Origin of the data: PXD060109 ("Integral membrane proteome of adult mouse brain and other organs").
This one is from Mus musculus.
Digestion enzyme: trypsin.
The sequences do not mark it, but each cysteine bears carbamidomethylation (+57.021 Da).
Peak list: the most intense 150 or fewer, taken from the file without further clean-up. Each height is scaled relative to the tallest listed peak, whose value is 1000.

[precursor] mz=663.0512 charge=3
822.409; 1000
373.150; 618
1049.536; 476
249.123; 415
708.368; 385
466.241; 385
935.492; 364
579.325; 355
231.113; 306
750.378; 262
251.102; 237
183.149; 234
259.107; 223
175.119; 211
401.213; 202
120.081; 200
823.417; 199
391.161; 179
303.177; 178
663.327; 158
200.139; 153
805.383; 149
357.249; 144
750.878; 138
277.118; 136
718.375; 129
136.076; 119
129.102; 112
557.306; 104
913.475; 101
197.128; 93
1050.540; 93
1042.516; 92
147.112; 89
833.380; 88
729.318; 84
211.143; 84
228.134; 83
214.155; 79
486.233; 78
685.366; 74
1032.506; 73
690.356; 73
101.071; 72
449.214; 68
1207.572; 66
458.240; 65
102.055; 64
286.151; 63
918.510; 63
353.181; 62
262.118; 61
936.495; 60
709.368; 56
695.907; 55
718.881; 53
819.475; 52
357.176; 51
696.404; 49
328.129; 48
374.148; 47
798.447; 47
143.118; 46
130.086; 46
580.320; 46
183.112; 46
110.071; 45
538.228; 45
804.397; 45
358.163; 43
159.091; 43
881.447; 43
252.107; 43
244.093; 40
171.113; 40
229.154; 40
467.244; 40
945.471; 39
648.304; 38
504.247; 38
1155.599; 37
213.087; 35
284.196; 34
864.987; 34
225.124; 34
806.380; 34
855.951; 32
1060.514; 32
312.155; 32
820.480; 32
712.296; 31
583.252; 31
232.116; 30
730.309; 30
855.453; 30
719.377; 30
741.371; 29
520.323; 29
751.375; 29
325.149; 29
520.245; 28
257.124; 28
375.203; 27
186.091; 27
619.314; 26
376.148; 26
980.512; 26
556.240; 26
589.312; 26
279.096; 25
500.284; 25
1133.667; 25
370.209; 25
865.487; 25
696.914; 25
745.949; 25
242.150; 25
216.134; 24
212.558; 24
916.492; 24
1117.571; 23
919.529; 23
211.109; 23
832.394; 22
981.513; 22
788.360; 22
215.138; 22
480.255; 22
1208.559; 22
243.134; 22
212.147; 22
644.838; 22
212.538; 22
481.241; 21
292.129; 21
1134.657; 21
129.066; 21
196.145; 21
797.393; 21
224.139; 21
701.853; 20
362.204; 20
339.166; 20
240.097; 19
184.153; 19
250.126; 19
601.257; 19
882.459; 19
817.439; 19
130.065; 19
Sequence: QLQQVGTVSKVWIYPIK
Reliability: fairly confident
Alternatives: n/a
Elemental formula: C94H151N23O24; Calculated mass: 1986.1302 Da; Precursor error: +0.8 ppm; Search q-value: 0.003; Species: Mus musculus; Precursor neutral mass: 1986.132 Da
Matched peaks:
a1 101.071
y1-H2O 129.102
y1-NH3 130.086
immonium Y 136.076
y1 147.112
immonium W 159.091
a2 214.155
b2-H2O 224.139
b2-NH3 225.124
b2 242.150
b3-NH3 353.181
y3 357.249
b3 370.209
b4-H2O 480.255
b4-NH3 481.241
b5-H2O 579.325
y12++ 695.907
y12++ isotope 696.404
y6 819.475
y6 isotope 820.480
y15-NH3++ 864.987
y15-NH3++ isotope 865.487
y9 1133.667
Another precursor seems to contribute: EFNLNELYQR, 2+, precursor 663.33. Ions: y1 175.119, b2 277.118, y2 303.177, b3 391.161, y3 466.241, b4 504.247, y5 708.368, y6 822.409, y7 935.492, y8 1049.536